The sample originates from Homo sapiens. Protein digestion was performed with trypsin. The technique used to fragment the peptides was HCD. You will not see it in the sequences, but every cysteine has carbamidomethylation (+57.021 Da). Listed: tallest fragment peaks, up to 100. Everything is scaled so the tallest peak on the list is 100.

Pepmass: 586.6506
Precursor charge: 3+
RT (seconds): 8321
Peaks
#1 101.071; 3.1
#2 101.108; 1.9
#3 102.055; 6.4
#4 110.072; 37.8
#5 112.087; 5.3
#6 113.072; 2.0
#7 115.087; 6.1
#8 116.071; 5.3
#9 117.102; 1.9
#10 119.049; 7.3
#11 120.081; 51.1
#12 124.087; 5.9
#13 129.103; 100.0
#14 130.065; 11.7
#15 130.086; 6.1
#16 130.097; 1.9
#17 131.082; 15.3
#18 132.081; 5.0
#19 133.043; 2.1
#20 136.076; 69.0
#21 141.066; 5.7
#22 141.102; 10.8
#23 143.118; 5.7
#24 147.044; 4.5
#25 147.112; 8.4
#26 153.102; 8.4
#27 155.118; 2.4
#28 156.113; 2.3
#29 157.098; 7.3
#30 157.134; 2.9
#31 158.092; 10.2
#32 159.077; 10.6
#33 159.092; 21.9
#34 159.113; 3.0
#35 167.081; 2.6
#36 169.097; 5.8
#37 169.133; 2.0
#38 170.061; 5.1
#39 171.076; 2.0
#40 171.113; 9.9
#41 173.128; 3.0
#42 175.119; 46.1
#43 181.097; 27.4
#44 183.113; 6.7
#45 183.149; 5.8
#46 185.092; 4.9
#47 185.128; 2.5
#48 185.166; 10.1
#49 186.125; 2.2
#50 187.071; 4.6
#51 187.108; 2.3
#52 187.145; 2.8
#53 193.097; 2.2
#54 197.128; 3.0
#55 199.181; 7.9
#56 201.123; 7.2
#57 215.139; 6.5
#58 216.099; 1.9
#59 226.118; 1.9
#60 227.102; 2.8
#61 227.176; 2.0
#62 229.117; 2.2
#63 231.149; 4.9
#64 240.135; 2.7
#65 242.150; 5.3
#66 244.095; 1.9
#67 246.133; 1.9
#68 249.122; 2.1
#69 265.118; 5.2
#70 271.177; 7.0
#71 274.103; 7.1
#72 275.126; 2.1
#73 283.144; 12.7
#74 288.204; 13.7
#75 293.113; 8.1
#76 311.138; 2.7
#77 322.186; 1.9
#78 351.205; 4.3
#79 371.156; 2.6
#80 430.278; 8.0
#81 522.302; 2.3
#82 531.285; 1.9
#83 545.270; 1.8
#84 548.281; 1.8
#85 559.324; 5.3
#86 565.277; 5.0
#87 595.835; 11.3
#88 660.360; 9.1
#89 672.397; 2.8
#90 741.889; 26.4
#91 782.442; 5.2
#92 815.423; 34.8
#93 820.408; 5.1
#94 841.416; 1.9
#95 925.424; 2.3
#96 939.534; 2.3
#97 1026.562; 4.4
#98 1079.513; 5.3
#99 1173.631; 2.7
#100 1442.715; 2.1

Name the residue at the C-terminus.
Arginine, written R.

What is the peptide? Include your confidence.
1. KFYEFSQRLEAALR (almost certain, 99%)

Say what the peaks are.
175.119 → y1
288.204 → y2
430.278 → y4
559.324 → y5
522.302 → y9^2+
595.835 → y10^2+
660.360 → y11^2+
741.889 → y12^2+
815.423 → y13^2+
158.092 → y1-NH3
271.177 → y2-NH3
939.534 → y8-NH3
1026.562 → y9-NH3
1173.631 → y10-NH3
101.108 → a1
101.071 → immonium Q
102.055 → immonium E
112.087 → immonium R-NH3
120.081 → immonium F
136.076 → immonium Y